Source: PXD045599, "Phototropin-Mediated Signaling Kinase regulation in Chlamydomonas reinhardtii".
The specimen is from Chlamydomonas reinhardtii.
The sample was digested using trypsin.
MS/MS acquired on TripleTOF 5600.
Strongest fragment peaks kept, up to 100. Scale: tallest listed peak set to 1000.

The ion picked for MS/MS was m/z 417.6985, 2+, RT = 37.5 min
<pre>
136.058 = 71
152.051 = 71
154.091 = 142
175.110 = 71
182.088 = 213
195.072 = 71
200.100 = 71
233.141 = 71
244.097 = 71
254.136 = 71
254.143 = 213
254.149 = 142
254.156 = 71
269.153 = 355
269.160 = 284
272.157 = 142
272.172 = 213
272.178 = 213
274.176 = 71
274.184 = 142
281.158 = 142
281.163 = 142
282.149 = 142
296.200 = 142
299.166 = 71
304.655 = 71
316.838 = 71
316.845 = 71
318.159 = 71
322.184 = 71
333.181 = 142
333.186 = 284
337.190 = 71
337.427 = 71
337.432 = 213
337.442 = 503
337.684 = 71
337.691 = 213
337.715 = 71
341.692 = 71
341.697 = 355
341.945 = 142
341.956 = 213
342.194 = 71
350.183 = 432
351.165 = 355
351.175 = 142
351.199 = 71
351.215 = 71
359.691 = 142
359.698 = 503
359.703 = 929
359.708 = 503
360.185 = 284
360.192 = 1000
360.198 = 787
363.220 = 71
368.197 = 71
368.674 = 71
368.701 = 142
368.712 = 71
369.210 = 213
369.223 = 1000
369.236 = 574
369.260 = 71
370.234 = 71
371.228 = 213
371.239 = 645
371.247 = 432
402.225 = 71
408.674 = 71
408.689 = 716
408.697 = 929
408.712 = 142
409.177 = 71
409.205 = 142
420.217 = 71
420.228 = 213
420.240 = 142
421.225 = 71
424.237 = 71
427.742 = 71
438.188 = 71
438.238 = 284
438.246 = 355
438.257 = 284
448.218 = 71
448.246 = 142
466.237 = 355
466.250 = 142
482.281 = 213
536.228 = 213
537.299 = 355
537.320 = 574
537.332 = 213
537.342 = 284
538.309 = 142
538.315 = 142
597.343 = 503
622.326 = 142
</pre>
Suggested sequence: QAVS(+79.97)PPR
P(correct): 0.90
Precursor error: +3.3 ppm
Backbone bonds with an ion: 4 of 6
Organism: Chlamydomonas reinhardtii
Measured neutral mass: 833.382 Da
Fragment matches:
  272.172 y2
  369.223 y3
  536.228 y4
  200.100 b2
  299.166 b3
  351.215 y3-H2O
  438.246 y4-H3PO4
  537.320 y5-H3PO4
  269.160 y5-H3PO4++
  281.163 b3-H2O
  282.149 b3-NH3
  368.197 b4-H3PO4
  368.712 prec-H3PO4++
  408.689 prec-H2O++
  409.177 prec-NH3++